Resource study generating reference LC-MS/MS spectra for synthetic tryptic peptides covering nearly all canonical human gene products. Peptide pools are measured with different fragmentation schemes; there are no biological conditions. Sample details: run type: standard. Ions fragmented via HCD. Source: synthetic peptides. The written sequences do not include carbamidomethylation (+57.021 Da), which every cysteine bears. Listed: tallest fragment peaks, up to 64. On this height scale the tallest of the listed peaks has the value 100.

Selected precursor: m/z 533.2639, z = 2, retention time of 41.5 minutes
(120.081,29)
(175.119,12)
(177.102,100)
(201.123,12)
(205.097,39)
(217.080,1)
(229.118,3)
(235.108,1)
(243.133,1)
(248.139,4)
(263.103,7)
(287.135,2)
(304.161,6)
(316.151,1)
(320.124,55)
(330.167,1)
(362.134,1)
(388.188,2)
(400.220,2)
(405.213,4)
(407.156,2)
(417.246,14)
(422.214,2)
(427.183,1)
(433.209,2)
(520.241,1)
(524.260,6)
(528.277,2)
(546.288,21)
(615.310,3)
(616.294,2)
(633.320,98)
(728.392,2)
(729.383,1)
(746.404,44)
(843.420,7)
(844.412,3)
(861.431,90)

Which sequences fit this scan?
GFDLSELER (0.99)

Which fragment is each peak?
y1 175.119
y2 304.161
y3 417.246
y4 546.288
y5 633.320
y6 746.404
y7 861.431
b2 205.097
b3 320.124
b4 433.209
b5 520.241
y2-NH3 287.135
y3-NH3 400.220
y4-H2O 528.277
y5-H2O 615.310
y5-NH3 616.294
y6-H2O 728.392
y6-NH3 729.383
y7-H2O 843.420
y7-NH3 844.412
y7-H2O++ 422.214
a2 177.102
a4 405.213
parent-H2O++ 524.260
int. LS 201.123
int. DL 229.118
int. FD-CO 235.108
int. EL 243.133
int. FD 263.103
int. DLS 316.151
int. LSE 330.167
F immonium 120.081

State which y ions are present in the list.
y1, y2, y3, y4, y5, y6 and y7.

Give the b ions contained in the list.
b2, b3, b4 and b5.